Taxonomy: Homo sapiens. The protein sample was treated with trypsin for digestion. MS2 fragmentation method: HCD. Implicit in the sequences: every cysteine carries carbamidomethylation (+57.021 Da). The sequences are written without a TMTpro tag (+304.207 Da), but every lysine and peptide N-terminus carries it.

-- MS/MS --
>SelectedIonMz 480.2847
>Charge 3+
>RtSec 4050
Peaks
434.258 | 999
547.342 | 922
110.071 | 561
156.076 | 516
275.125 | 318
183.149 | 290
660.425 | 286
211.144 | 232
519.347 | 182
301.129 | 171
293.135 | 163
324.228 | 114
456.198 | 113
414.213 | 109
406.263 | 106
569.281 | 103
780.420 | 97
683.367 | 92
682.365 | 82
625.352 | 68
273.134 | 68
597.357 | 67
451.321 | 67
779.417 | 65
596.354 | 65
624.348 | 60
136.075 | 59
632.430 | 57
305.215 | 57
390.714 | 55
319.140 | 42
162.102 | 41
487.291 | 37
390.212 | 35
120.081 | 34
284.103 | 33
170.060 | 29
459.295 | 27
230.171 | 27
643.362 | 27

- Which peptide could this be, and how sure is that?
    ELLPLIYHH, probability 99%

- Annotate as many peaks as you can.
  - y1, 156.08
- y2, 293.14
- y3, 456.20
- y4, 569.28
- y5, 682.37
- y6, 779.42
- y6^2, 390.21
- b1, 434.26
- b2, 547.34
- b3, 660.43
- y2-H2O, 275.13
- a1, 406.26
- a2, 519.35
- a3, 632.43
- LP-CO internal, 183.15
- LP internal, 211.14
- YH-CO internal, 273.13
- YH internal, 301.13
- LLP internal, 324.23
- IYH internal, 414.21
- PLIY internal, 487.29
- PLIYH internal, 624.35
- immonium H, 110.07
- immonium Y, 136.08
- intact tag, 305.22